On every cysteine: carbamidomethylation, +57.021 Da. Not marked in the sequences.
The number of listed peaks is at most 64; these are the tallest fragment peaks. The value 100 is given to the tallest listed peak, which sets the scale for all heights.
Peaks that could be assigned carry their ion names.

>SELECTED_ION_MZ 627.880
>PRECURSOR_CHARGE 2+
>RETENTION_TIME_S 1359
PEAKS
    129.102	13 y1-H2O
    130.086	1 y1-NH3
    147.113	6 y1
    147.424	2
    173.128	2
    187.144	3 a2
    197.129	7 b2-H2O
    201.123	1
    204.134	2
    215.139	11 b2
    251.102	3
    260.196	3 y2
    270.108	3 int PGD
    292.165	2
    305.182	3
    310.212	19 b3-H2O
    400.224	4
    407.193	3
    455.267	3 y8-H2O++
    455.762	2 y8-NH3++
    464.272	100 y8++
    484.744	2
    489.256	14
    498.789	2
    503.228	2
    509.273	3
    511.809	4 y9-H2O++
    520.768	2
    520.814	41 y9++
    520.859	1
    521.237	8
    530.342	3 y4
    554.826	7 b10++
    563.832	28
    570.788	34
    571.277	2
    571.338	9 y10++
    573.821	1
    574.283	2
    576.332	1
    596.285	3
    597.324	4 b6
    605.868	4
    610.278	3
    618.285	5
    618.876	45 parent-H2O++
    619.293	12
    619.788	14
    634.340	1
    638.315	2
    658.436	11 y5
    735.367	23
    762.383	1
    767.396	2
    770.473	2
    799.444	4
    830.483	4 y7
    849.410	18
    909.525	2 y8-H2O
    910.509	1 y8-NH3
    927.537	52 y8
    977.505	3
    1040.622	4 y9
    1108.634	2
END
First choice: LTLPGDKNRLK
Estimated confidence: very high
Other contenders: none close
Elemental formula: C55H99N17O16
Monoisotopic mass: 1253.7456 Da
Backbone bonds with an ion: 8 of 10
Neutral mass: 1253.745 Da
Residues whose order the peaks leave open: G5-D6, N8-R9

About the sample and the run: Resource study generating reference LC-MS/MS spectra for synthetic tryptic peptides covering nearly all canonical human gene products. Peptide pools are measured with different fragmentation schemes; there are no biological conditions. Fragmentation mode: HCD. The sample consists of synthetic peptides.